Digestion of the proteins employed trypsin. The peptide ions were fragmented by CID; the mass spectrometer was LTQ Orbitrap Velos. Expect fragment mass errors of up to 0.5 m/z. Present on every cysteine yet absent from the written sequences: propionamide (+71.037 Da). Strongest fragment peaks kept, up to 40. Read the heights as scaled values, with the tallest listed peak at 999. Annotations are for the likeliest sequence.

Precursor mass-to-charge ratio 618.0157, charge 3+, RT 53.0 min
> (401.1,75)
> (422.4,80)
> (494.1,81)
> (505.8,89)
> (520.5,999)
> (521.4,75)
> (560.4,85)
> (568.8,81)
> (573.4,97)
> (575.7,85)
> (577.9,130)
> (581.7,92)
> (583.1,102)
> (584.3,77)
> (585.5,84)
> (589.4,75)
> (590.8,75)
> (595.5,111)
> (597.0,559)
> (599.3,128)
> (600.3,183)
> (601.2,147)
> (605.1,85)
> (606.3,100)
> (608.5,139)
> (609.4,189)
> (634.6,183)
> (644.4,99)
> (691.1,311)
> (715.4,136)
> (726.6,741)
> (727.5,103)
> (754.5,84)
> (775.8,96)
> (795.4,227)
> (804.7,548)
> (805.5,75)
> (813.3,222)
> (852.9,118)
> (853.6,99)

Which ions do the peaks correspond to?
644.4 -> y6 | 715.4 -> y7 +A | 422.4 -> y8(2+) +K | 520.5 -> y10(2+) +PV | 577.9 -> y11(2+) +D | 634.6 -> y12(2+) +L | 691.1 -> y13(2+) +I | 726.6 -> y14(2+) +A | 775.8 -> y15(2+) +V | 804.7 -> y16(2+) +G | 852.9 -> y17(2+) +P | 401.1 -> b4 | 585.5 -> b6 +AI | 813.3 -> b8 +LD | 605.1 -> b12(2+) | 795.4 -> b8-H2O or y16-H2O(2+)

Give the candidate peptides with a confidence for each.
1) M(+15.99)PGVAILDPVKAGEVAIR [99%]

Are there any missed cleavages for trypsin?
Total missed: 1 (after K11).

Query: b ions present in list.
b4, b6, b8 and b12.

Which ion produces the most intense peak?
m/z 520.5 is identified as y10(2+), representing the last 10 residues (PVKAGEVAIR), charge 2+.

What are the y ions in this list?
y6, y7, y8, y10, y11, y12, y13, y14, y15, y16 and y17.